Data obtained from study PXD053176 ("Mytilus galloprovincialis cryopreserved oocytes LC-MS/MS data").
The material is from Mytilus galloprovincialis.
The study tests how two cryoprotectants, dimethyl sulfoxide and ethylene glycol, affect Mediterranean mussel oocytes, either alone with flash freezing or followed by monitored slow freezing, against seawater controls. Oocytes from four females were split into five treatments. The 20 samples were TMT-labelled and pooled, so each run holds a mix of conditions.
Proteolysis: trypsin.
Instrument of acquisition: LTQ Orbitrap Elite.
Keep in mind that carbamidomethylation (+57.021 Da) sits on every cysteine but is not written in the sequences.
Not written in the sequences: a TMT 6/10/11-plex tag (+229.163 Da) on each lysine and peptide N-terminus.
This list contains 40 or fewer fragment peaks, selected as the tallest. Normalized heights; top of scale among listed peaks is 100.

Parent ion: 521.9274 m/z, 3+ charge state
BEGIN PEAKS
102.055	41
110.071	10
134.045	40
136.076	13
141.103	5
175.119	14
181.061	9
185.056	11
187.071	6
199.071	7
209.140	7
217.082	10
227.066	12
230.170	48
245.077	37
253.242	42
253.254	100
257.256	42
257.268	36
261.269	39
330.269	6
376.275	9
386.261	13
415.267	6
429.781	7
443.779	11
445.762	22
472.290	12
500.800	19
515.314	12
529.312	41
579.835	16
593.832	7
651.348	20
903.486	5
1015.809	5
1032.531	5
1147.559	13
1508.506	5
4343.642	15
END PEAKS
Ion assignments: y1 +D at 134.05 | b4++ at 415.27 | b5++ +G at 443.78 | b6++ +G at 472.29 | b7++ +G at 500.80 | b8++ +G at 529.31 | b9++ +E at 593.83 | b10++ +D at 651.35 | y2-H2O at 245.08 | imm(E) at 102.06 | whole tag at 230.17
Sequence: KGQGGGGGEDED, high
Modified residues: only the fixed ones; Precursor error: +1.6 ppm; Bonds covered: 8 of 11; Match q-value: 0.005; From protein: Small ribosomal subunit protein uS4 (MGAL_10B044863, A0A8B6H5I1); Protein positions: 179-190; Observed mass: 1562.760 Da; Order not shown by the fragments: K1-G4